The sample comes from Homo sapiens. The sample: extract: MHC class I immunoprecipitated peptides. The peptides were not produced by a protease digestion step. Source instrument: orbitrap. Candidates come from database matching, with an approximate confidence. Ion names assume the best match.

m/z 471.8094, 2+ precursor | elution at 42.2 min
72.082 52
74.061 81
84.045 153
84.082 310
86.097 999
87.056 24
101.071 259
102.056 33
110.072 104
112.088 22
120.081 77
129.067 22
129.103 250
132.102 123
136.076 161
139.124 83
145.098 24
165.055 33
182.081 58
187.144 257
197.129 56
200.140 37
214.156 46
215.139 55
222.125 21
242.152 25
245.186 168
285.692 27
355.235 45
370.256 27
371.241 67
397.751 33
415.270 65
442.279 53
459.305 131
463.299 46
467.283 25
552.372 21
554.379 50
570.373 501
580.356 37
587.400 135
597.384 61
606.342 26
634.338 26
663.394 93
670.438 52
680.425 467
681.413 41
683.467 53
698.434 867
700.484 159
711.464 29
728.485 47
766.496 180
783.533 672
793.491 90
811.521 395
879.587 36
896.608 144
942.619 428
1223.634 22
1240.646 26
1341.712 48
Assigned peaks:
* 132.102 = y1 +L
* 245.186 = y2 +I
* 728.485 = y6
* 215.139 = b2 +TI
* 371.241 = b3 +R
* 442.279 = b4 +A
* 570.373 = b5 +K
* 285.692 = b5^2+
* 698.434 = b6 +Q
* 811.521 = b7 +I
* 355.235 = y3-H2O
* 711.464 = y6-NH3
* 197.129 = b2-H2O
* 552.372 = b5-H2O
* 680.425 = b6-H2O
* 681.413 = b6-NH3
* 397.751 = b7-NH3^2+
* 74.061 = a1
* 187.144 = a2
* 670.438 = a6
* 463.299 = precursor-NH3^2+
* 942.619 = precursor
* 200.140 = int AK
* 214.156 = int QI-CO
* 242.152 = int QI
* 84.045 = immonium Q-NH3
* 84.082 = immonium K-NH3
* 86.097 = immonium L/I
* 101.071 = immonium Q
* 112.088 = immonium R-NH3
Best match: TIRAKQIL
Posterior probability: 99%
PTMs: none; Precursor mass error: +2.2 ppm; Source protein: Mitofusin-1 (MFN1, Q8IWA4); Position in protein: 341-348; Neutral mass: 941.604 Da; Order taken from the database: T1-I2